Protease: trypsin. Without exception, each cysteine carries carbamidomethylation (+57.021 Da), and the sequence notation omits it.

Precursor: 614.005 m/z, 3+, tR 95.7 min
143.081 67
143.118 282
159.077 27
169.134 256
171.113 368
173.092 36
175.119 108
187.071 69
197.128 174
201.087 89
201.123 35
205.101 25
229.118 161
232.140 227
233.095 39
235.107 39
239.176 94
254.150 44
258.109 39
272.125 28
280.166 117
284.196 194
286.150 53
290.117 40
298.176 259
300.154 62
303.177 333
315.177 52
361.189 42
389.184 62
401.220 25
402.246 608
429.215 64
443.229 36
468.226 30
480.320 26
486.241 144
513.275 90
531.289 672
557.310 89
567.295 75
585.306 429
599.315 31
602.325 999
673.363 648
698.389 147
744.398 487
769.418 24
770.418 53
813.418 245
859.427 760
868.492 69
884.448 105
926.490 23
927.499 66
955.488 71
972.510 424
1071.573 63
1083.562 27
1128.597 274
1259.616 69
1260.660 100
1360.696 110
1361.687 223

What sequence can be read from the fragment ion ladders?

The neutral mass of the precursor (m/z 614.005, 3+) is 1838.993 Da.

y ladder as read from the C-terminus, with water plus a proton (19.018) as the base:
y1 175.119: +156.101 = R
y2 232.140: +57.021 = G
y3 303.177: +71.037 = A
y4 402.246: +99.069 = V
y5 531.289: +129.043 = E
y6 602.325: +71.036 = A
y7 673.363: +71.038 = A
y8 744.398: +71.035 = A
y9 859.427: +115.029 = D
y10 972.510: +113.083 = L/I
y11 1071.573: +99.063 = V
y12 1128.597: +57.024 = G
y14 1360.696: +232.099 = maybe M + T; order not shown
From the end of the y ladder to the whole peptide (MH+): 479.30 = a gap, not read here

b ladder (N-terminus first), start = proton (1.007):
b2 171.113: +170.106 = maybe A + V, or G + L/I; order not shown
b3 284.196: +113.083 = L/I
b5 480.320: +196.124 = maybe P + V; order not shown
b 868.492: +388.172 = a gap, not read here

So far the sequence reads {170.106}L{196.124}{232.099}GVLDAAAEVAGR, with masses in place of the unread parts. Leu and Ile weigh the same, so both are written L.

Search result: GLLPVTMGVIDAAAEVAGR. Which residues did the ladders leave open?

The gap of 170.106 is GL, calculated 170.106.
The gap of 196.124 is PV, calculated 196.121.
The gap of 232.099 is TM, calculated 232.088.
The peptide's calculated mass is 1838.992 Da.

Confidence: very high, 99%
Fragment ions:
ion	m/z
y6	602.325
y9	859.427
y5	531.289
y7	673.363
y4	402.246
y8	744.398
PVTMGV internal	585.306
y10	972.510
b2	171.113
y3	303.177
a2	143.118
y12	1128.597
PVT internal	298.176
PV-28 internal	169.134
y2	232.140
b3	284.196
PV internal	197.128
ID internal	229.118
PVTMG internal	486.241
PVT-18 internal	280.166
y14	1360.696
y1	175.119
y5-18	513.275
AE internal	201.087
y10-17	955.488
DA internal	187.071
b9	868.492
AA internal	143.081
PVTM internal	429.215
y11	1071.573
VTMG internal	389.184
IDA internal	300.154
y3-17	286.150
TMG internal	290.117
DAA internal	258.109
TM internal	233.095
AE-28 internal	173.092
VT internal	201.123
AAE internal	272.125
DA-28 internal	159.077
b5	480.320
TM-28 internal	205.101
MGVI internal	401.220